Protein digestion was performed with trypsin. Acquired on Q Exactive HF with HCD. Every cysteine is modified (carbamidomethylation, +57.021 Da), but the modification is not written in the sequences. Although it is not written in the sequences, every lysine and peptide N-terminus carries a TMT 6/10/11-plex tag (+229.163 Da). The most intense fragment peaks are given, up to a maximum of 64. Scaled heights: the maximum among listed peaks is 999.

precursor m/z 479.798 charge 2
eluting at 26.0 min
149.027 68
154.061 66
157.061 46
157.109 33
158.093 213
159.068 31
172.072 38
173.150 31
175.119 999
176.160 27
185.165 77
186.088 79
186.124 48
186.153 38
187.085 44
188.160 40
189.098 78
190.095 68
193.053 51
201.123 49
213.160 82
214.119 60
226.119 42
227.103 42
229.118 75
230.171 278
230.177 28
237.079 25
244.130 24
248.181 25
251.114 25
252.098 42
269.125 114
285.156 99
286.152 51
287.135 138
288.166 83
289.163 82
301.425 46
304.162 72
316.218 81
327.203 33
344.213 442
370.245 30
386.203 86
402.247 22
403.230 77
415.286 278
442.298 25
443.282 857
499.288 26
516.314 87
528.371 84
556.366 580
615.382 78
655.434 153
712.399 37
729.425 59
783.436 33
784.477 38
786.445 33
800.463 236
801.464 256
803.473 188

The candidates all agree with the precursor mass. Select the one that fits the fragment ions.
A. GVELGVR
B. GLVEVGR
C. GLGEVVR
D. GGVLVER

GGVLVER, labeled D. Series b and y, matched ions: 2 for A, 2 for B, 2 for C and 10 for D.

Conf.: strong
Peak identities:
| m/z | ion |
|---|---|
| 157.11 | y1-H2O |
| 158.09 | y1-NH3 |
| 175.12 | y1 |
| 185.17 | internal VL-CO |
| 201.12 | internal VE-CO |
| 213.16 | internal VL |
| 229.12 | internal VE |
| 230.17 | whole tag |
| 286.15 | y2-H2O |
| 287.14 | y2-NH3 |
| 304.16 | y2 |
| 316.22 | a2 |
| 344.21 | b2 |
| 386.20 | y3-NH3 |
| 403.23 | y3 |
| 415.29 | a3 |
| 443.28 | b3 |
| 499.29 | y4-NH3 |
| 516.31 | y4 |
| 528.37 | a4 |
| 556.37 | b4 |
| 615.38 | y5 |
| 655.43 | b5 |
| 784.48 | b6 |